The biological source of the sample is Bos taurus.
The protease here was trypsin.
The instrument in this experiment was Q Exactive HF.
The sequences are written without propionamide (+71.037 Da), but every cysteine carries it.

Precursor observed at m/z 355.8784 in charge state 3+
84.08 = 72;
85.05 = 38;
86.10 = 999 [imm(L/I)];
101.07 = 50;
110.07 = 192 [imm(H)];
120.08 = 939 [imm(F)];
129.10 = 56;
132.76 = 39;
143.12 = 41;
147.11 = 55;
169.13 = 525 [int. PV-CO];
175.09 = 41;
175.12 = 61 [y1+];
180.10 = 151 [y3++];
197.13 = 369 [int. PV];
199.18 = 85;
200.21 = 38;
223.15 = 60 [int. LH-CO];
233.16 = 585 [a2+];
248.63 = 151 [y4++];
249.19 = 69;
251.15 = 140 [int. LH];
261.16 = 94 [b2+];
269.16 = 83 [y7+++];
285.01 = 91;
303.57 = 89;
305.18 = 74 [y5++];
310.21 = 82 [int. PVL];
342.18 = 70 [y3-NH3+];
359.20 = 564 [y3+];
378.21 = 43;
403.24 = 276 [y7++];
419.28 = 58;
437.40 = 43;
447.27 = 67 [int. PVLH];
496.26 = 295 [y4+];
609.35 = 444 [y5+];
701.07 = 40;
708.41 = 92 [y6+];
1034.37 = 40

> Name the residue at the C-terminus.
Arginine, i.e. R.

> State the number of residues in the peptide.
Residues: 9.

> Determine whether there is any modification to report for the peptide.
None.

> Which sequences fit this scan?
LFPVLHPSR
Estimated confidence: 0.99